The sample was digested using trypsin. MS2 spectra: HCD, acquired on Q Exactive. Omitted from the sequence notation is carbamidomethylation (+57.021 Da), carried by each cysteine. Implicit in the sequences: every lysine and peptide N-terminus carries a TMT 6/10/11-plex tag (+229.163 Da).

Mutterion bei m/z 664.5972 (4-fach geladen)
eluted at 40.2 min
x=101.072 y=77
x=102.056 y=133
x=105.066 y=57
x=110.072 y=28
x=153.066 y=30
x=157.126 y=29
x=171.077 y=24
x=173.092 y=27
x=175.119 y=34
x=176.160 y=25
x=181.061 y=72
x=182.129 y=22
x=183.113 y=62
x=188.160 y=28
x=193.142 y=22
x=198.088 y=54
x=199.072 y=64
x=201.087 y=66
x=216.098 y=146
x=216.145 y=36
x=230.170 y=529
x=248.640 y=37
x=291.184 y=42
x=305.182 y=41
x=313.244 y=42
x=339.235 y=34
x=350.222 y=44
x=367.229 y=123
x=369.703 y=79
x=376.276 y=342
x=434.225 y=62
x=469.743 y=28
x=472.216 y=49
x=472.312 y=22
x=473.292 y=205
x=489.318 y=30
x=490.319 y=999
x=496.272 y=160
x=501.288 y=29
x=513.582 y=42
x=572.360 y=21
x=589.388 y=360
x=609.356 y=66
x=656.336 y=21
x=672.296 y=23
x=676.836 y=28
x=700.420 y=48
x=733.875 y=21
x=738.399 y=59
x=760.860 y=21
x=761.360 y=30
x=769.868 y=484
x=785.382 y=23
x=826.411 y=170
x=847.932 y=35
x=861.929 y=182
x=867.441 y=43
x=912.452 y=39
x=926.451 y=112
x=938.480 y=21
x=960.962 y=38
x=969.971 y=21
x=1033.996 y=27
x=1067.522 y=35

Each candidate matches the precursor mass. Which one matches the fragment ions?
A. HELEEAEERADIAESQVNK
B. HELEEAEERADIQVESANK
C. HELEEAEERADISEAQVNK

Selected: A, HELEEAEERADIAESQVNK. For the b and y ions, the match counts are 23 for A, 18 for B and 21 for C.

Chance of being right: 99%
Annotated peaks:
  490.319 y2
  230.170 tag ion
  769.868 b11 2+
  589.388 y3
  376.276 y1
  473.292 y2-NH3
  861.929 b13 2+
  826.411 b12 2+
  496.272 b2
  216.098 int(SQ)
  102.056 immonium E
  367.229 b1
  926.451 b14 2+
  369.703 b4 2+
  101.072 immonium Q
  609.356 b3
  201.087 int(EA)
  434.225 b5 2+
  738.399 b4
  198.088 int(SQ-H2O)
  472.216 int(ERAD)
  700.420 y4-NH3
  867.441 b5
  513.582 b11 3+
  305.182 b3 2+
  960.962 b15-H2O 2+
  248.640 b2 2+
  1067.522 b7
  339.235 a1
  761.360 b11-NH3 2+
  676.836 b9 2+
  110.072 immonium H
  469.743 b6 2+
  173.092 int(EA-CO)
  1033.996 b16 2+
  472.312 y2-H2O
  572.360 y3-NH3
  760.860 b11-H2O 2+
  938.480 b6
  969.971 b15 2+